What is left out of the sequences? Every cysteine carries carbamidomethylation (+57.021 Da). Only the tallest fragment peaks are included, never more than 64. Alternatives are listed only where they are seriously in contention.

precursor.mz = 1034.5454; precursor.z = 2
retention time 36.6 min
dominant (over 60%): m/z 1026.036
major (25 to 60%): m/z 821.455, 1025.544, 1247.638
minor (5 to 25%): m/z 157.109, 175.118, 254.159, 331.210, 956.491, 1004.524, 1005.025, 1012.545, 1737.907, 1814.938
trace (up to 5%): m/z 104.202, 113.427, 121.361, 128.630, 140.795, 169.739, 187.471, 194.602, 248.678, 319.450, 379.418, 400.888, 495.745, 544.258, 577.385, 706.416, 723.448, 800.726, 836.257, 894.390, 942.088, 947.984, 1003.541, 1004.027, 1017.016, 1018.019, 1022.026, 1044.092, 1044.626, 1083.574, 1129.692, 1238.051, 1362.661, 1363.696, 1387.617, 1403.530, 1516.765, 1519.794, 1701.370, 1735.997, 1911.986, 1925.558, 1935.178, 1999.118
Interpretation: RPPILEDYVHVTSTEGVR, probable, 90%
Precursor error: +0.6 ppm
Bond coverage: 8 of 17
Neutral mass: 2067.076 Da
Order taken from the database: P3-L5, Y8-V9, H10-E15, G16-V17
Peak identities:
175.118: y1 +R
331.210: y3 +GV
1247.638: y11
1362.661: y12 +D
1814.938: y16
1911.986: y17 +P
956.491: y17 2+
254.159: b2 +RP
577.385: b5 +PIL
706.416: b6 +E
821.455: b7 +D
1083.574: b9 +YV
1737.907: b15
157.109: y1-H2O
947.984: y17-NH3 2+
1025.544: p-H2O 2+
1026.036: p-NH3 2+

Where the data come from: Sample details: run type: standard. Dissociation method: HCD. No biological sample was used; the peptides were synthesised.